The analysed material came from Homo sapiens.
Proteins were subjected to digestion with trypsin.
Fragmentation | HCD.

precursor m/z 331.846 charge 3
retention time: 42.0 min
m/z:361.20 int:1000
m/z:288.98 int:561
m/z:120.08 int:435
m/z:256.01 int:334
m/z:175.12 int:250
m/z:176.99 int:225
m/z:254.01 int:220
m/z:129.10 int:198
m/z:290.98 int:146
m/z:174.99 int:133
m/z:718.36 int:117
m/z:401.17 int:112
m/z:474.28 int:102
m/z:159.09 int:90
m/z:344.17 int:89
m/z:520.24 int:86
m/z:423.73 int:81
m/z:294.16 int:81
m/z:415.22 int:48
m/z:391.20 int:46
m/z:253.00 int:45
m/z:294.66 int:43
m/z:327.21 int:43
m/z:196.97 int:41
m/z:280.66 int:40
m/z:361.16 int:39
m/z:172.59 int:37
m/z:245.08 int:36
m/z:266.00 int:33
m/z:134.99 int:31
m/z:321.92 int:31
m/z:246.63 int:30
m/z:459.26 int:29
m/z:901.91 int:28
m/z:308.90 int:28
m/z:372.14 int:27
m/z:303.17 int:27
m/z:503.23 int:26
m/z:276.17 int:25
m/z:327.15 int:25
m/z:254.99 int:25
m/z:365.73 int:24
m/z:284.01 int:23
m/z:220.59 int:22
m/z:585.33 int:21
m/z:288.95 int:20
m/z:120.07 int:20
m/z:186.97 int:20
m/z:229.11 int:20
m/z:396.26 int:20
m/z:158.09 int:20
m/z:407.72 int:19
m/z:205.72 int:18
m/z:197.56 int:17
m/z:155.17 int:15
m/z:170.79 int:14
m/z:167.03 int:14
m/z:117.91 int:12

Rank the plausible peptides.
FKDELWR 99%

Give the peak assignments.
120.08: imm. F, 158.09: y1-NH3, 159.09: imm. W, 172.59: y2-NH3++, 175.12: y1, 245.08: internal DE, 276.17: b2, 344.17: y2-NH3, 361.20: y2, 391.20: b3, 415.22: y6-NH3++, 423.73: y6++, 474.28: y3, 520.24: b4, 718.36: y5

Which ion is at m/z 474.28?
m/z 474.28 corresponds to y3, i.e. the last 3 residues (LWR), charge 1+.

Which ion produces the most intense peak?
You are looking at y2 at m/z 361.20, which corresponds to the last 2 residues (WR), charge 1+.